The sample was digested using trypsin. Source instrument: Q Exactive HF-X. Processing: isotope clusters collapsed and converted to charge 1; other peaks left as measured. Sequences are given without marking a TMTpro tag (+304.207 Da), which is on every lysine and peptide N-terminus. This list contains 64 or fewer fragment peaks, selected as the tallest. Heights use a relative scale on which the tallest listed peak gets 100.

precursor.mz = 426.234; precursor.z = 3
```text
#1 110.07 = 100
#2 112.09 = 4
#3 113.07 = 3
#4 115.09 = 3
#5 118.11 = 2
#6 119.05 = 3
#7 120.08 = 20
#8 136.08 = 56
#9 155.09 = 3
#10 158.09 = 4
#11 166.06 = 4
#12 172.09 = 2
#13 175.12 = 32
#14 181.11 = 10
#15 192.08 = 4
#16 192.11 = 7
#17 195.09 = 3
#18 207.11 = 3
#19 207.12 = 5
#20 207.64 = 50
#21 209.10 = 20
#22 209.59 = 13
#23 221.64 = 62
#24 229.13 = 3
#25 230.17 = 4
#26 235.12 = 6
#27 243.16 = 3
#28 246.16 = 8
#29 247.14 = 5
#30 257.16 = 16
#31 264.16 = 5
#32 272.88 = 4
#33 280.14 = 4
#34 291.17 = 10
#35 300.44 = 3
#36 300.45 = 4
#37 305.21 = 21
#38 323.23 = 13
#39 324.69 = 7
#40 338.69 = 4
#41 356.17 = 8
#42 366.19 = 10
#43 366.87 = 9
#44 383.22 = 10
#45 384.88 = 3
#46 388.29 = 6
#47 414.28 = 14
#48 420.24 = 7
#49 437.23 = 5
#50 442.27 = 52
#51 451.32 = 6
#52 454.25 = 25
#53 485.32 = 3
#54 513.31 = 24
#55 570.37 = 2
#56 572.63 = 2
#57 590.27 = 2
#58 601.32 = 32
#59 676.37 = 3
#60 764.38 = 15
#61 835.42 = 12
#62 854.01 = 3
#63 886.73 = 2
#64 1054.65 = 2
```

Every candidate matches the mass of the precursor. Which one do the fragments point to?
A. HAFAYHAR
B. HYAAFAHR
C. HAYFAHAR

HAYFAHAR, labeled C. How many b and y ions match? 10 for A, 9 for B and 14 for C.

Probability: 99%
What each peak is: H immonium = 110.07; R-NH3 immonium = 112.09; F immonium = 120.08; Y immonium = 136.08; y1-NH3 = 158.09; y1 = 175.12; internal AH-CO = 181.11; y3++ = 192.11; internal AH = 209.10; b1++ = 221.64; y2-NH3 = 229.13; y2 = 246.16; b2++ = 257.16; internal AHA = 280.14; intact tag = 305.21; b3++ = 338.69; internal FAH = 356.17; y3-NH3 = 366.19; y3 = 383.22; a1 = 414.28; y4-NH3 = 437.23; b1 = 442.27; y4 = 454.25; a2 = 485.32; b2 = 513.31; y5 = 601.32; b3 = 676.37; y6 = 764.38; y7 = 835.42